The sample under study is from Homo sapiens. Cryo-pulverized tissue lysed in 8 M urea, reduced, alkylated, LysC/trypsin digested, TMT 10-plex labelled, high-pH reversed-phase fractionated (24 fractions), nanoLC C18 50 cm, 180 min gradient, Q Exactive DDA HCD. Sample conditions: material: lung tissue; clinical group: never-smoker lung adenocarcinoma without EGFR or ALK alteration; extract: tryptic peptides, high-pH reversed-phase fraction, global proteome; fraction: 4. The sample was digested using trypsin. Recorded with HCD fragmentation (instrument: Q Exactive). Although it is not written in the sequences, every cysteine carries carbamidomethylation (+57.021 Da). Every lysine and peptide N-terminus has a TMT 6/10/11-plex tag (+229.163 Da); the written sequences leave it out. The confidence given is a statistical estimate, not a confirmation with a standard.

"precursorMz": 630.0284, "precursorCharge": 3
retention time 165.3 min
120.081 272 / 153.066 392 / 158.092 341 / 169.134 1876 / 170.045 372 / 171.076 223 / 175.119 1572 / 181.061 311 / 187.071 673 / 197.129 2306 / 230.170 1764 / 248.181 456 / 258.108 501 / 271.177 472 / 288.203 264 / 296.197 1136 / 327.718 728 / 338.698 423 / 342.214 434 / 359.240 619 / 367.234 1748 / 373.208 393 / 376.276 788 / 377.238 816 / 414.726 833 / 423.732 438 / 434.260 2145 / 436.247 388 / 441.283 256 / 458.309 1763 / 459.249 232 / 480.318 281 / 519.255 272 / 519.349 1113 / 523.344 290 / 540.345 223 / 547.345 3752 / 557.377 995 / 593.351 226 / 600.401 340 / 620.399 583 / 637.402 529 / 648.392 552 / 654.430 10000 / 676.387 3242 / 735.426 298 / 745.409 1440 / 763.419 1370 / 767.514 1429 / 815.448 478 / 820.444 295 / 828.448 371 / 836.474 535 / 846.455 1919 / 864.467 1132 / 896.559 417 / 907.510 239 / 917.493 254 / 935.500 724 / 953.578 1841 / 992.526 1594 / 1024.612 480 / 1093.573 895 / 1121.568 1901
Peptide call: FGLESTAGEIPVVAIR
Est. probability: 0.99
PTMs: only the fixed ones | Calculated mass: 1887.0669 Da | Error: -1.8 ppm | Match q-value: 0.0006 | From protein: Protein disulfide-isomerase A3 (PDIA3, P30101) | Location: 314-329 | Neutral mass: 1887.063 Da | Cleavage: one end was not made by the enzyme
What each peak is: y(1) at 175.12, y(2) at 288.20, y(3) at 359.24, y(4) at 458.31, y(5) at 557.38, y(6) at 654.43, y(6)(2+) at 327.72, y(7) at 767.51, y(8) at 896.56, y(9) at 953.58, y(10) at 1024.61, b(1) at 377.24, b(2) at 434.26, b(3) at 547.35, b(4) at 676.39, b(5) at 763.42, b(6) at 864.47, b(7) at 935.50, b(8) at 992.53, b(9) at 1121.57, y(1)-NH3 at 158.09, y(2)-NH3 at 271.18, y(3)-NH3 at 342.21, y(4)-NH3 at 441.28, y(5)-NH3 at 540.35, y(6)-NH3 at 637.40, b(5)-H2O at 745.41, b(6)-H2O at 846.46, b(7)-H2O at 917.49, a(3) at 519.35, a(4) at 648.39, a(5) at 735.43, a(6) at 836.47, a(7) at 907.51, a(9) at 1093.57, int. PV-CO at 169.13, int. GE at 187.07, int. PV at 197.13, int. AGE at 258.11, int. PVV at 296.20, int. PVVA at 367.23, int. PVVAI at 480.32, immonium F at 120.08, intact tag at 230.17